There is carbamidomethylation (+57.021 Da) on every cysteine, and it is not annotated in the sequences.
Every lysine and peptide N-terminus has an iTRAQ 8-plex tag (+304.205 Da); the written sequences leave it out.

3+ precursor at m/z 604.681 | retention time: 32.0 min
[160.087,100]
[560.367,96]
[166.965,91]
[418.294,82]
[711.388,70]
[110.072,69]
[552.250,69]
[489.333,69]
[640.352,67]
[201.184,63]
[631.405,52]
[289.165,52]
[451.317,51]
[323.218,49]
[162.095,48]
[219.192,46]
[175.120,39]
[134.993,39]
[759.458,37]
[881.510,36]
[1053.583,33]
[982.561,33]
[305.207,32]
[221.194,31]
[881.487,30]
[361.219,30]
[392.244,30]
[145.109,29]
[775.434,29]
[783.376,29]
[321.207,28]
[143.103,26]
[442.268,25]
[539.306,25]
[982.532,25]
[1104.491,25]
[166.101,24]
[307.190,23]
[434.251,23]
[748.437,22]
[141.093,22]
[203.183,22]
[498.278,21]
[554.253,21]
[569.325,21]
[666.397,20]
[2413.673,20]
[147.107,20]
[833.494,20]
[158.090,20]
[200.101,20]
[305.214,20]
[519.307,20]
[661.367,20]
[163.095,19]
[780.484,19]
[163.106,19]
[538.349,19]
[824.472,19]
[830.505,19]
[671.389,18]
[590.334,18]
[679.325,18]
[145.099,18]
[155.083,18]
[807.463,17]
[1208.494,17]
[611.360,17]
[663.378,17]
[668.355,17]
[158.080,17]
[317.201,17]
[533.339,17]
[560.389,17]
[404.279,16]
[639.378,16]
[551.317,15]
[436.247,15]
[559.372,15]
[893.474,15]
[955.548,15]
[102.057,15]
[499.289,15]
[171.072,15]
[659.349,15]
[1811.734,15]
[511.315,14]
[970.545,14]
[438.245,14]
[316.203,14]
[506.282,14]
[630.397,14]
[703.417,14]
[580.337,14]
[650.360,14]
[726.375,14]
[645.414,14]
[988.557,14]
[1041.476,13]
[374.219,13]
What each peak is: 175.120 y1; 361.219 y3; 498.278 y4; 569.325 y5; 640.352 y6; 711.388 y7; 824.472 y8; 881.487 y9; 982.532 y10; 1053.583 y11; 418.294 b1; 489.333 b2; 560.367 b3; 631.405 b4; 759.458 b5; 830.505 b6; 988.557 b8; 158.090 y1-NH3; 807.463 y8-NH3; 970.545 b8-H2O; 110.072 immonium H; 305.214 cleaved tag
Best candidate: LAAAQATGLAAAHSVR, 0.99
Modified residues: only the fixed ones | Calculated monoisotopic mass: 1811.0320 Da | Source protein: Biogenesis of lysosome-related organelles complex 1 subunit 3 (Bloc1s3, Q5U5M8) | Precursor neutral mass: 1811.021 Da

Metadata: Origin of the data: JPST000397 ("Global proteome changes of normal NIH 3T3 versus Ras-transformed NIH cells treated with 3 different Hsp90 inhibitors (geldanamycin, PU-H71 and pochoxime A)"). The analysed material came from Mus musculus. Sample conditions: material: cultured fibroblast cells; time: 24 h treatment; medium: DMEM with 10% fetal bovine serum; mixed in run: normal NIH-3T3 and Ras-transformed NIH-3T3 cells treated with vehicle (DMSO), geldanamycin, PU-H71 or pochoxime A. Digestion enzyme: trypsin. MS instrument: TripleTOF 5600.